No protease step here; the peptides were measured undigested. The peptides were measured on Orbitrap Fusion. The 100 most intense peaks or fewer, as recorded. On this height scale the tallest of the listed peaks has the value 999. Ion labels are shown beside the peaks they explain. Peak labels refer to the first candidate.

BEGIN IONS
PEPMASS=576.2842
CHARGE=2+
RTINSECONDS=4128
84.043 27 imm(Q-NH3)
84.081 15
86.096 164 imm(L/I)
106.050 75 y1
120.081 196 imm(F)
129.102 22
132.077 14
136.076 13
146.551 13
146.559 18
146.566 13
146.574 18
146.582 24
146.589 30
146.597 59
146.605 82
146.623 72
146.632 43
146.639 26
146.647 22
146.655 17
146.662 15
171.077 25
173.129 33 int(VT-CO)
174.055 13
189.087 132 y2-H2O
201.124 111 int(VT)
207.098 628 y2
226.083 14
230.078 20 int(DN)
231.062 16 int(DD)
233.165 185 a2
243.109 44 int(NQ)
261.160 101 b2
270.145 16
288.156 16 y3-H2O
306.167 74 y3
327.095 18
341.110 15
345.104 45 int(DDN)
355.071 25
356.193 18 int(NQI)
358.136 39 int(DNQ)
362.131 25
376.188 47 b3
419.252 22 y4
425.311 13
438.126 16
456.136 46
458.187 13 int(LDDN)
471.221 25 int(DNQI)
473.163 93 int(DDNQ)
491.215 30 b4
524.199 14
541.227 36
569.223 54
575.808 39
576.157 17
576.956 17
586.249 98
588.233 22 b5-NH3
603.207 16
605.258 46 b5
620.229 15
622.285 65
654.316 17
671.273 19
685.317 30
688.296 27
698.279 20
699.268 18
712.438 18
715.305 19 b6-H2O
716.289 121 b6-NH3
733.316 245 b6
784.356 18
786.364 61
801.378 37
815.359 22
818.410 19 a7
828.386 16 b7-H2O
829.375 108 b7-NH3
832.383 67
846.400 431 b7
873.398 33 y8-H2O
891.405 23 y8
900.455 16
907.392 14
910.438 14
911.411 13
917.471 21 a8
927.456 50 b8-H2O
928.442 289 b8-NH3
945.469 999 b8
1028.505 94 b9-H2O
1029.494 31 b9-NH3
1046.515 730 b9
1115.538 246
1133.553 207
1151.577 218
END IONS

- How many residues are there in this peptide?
  10 amino acid residues.

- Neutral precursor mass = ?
  1150.554 Da, obtained as 2 × (m/z − 1.00728).

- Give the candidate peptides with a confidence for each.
  FLDDNQIVTS [99%]

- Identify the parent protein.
  Guanine nucleotide-binding protein G(I)/G(S)/G(T) subunit beta-1 (GNB1, P62873), residues 151 to 160.

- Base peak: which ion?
  For m/z 945.469, the assignment is b8: the first 8 residues (FLDDNQIV), charge 1+.

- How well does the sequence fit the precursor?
  Theoretical m/z = 576.2826, thus error = +2.8 ppm.

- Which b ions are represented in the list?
  b2, b3, b4, b5, b6, b7, b8 and b9.